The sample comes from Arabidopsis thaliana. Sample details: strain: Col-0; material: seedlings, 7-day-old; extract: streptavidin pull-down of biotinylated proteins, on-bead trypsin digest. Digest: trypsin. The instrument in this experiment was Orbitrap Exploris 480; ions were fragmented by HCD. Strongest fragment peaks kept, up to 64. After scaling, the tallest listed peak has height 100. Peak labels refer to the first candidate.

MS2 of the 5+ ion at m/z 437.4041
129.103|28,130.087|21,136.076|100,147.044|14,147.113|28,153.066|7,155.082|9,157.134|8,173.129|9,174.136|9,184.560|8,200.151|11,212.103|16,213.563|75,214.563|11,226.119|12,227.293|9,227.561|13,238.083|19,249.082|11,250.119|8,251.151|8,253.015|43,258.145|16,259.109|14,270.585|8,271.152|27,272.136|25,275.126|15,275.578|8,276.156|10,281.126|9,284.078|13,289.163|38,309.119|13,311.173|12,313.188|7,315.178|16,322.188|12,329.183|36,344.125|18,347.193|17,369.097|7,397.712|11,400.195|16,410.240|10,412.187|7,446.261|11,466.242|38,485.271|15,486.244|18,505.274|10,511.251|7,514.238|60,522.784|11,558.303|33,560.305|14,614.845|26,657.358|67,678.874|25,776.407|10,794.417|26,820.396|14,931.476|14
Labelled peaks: -
Call: not identified
Observed mass: 2181.984 Da